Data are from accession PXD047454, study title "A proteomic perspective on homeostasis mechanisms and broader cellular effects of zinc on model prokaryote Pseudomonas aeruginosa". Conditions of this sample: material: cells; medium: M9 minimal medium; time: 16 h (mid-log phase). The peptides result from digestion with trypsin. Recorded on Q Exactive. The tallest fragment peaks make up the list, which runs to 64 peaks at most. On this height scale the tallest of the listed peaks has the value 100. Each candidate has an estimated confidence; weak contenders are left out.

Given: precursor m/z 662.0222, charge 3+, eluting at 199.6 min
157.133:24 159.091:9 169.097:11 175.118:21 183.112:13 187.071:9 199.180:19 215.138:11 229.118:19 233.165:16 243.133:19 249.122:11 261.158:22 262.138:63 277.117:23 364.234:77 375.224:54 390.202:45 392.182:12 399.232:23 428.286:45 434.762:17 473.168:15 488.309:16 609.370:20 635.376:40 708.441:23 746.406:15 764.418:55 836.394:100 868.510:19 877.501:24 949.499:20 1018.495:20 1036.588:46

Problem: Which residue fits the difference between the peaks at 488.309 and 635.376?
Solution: For a gap of 147.067, the match is phenylalanine (F), with residue mass 147.068.

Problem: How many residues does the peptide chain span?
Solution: 17 residues long.

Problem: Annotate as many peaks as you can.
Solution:
y2	262.138
y3	375.224
y4	488.309
y5	635.376
y6	764.418
y7	877.501
b3	364.234
b7	836.394
y6-H2O	746.406
b9-H2O	1018.495
a2	199.180
internal EI-CO	215.138
internal ID	229.118
internal FL-CO	233.165
internal EI	243.133
internal EF-CO	249.122
internal FL	261.158
internal EF	277.117
internal IEF	390.202
internal PMDE	473.168

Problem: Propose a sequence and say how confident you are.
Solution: {"ILHPMDEISAIEFLIDK": "99%"}

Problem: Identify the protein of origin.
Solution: Transcription termination factor Rho (rho, Q9HTV1), residues 386 to 402.

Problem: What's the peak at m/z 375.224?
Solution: m/z 375.224 is due to y3, that is, the last 3 residues (IDK), charge 1+.

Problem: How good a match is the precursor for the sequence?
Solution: m/z calculated: 662.0202. Resulting error: +3.1 ppm.